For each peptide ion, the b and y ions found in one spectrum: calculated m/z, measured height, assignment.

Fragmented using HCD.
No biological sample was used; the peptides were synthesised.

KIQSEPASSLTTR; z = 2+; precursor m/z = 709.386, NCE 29
(175.1190) 30 (y_1)
(242.1863) 60 (b_2)
(370.2449) 90 (b_3)
(377.2143) 20 (y_3)
(577.3304) 20 (y_5)
(586.3195) 270 (b_5)
(588.7964) 30 (y_11^2)
(645.3384) 30 (y_12^2)
(664.3624) 30 (y_6)
(735.3995) 20 (y_7)
(832.4523) 1000 (y_8)
(961.4949) 150 (y_9)
(1048.5270) 420 (y_10)
(1176.5854) 410 (y_11)
(1289.6696) 150 (y_12)

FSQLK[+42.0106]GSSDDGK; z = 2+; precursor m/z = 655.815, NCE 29
(147.1128) 10 (y_1)
(235.1077) 460 (b_2)
(363.1663) 930 (b_3)
(476.2504) 580 (b_4)
(538.7646) 130 (y_10^2)
(582.2806) 100 (y_11^2)
(835.3792) 1000 (y_8)
(948.4633) 910 (y_9)
(992.4683) 50 (b_9)
(1076.5219) 340 (y_10)
(1163.5538) 430 (y_11)

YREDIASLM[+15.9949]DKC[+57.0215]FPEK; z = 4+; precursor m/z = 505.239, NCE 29
(147.1128) 100 (y_1)
(282.6243) 190 (b_4^2)
(320.1717) 20 (b_2)
(339.1663) 20 (b_5^2)
(373.2082) 150 (y_3)
(404.7047) 20 (y_6^2)
(449.2143) 50 (b_3)
(520.2766) 20 (y_4)
(535.7359) 140 (y_8^2)
(564.2413) 1000 (b_4)
(592.2780) 180 (y_9^2)
(618.9623) 20 (y_15^3)
(635.7939) 770 (y_10^2)
(671.3125) 550 (y_11^2)
(677.3253) 360 (b_5)
(680.3073) 60 (y_5)
(748.3624) 30 (b_6)
(808.4022) 50 (y_6)
(923.4291) 80 (y_7)
(1070.4645) 20 (y_8)

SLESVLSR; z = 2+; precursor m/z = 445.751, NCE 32
(175.1190) 110 (y_1)
(201.1234) 380 (b_2)
(262.1510) 130 (y_2)
(330.1660) 60 (b_3)
(375.2350) 400 (y_3)
(417.1980) 20 (b_4)
(474.3035) 200 (y_4)
(561.3355) 680 (y_5)
(690.3781) 1000 (y_6)
(803.4622) 10 (y_7)

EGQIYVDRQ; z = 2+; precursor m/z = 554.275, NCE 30
(147.0764) 270 (y_1)
(303.1775) 90 (y_2)
(315.1299) 330 (b_3)
(418.2045) 180 (y_3)
(428.2140) 60 (b_4)
(517.2729) 420 (y_4)
(680.3362) 1000 (y_5)
(793.4203) 340 (y_6)
(961.4738) 30 (b_8)

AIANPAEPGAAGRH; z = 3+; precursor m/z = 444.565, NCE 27
(156.0768) 50 (y_1)
(185.1284) 390 (b_2)
(220.6219) 30 (y_4^2)
(256.1656) 110 (b_3)
(333.1775) 490 (y_7^2)
(369.1993) 80 (y_3)
(370.2085) 100 (b_4)
(397.6988) 30 (y_8^2)
(433.2174) 20 (y_9^2)
(440.2365) 100 (y_4)
(467.2613) 40 (b_5)
(481.7438) 1000 (y_10^2)
(511.2736) 80 (y_5)
(538.2984) 30 (b_6)
(538.7653) 80 (y_11^2)
(568.2950) 140 (y_6)
(574.2838) 180 (y_12^2)
(665.3478) 960 (y_7)
(667.3409) 40 (b_7)
(794.3904) 160 (y_8)
(865.4275) 70 (y_9)
(962.4802) 80 (y_10)
(963.4894) 40 (b_11)

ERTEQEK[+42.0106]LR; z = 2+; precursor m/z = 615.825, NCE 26
(175.1190) 200 (y_1)
(286.1510) 70 (b_2)
(288.2030) 50 (y_2)
(387.1987) 30 (b_3)
(458.3085) 130 (y_3)
(472.2276) 50 (b_7^2)
(473.2536) 20 (y_7^2)
(516.2413) 110 (b_4)
(551.3042) 1000 (y_8^2)
(644.2998) 40 (b_5)
(715.4097) 180 (y_5)
(773.3424) 130 (b_6)
(844.4523) 50 (y_6)
(943.4479) 80 (b_7)
(945.5000) 160 (y_7)
(1056.5320) 110 (b_8)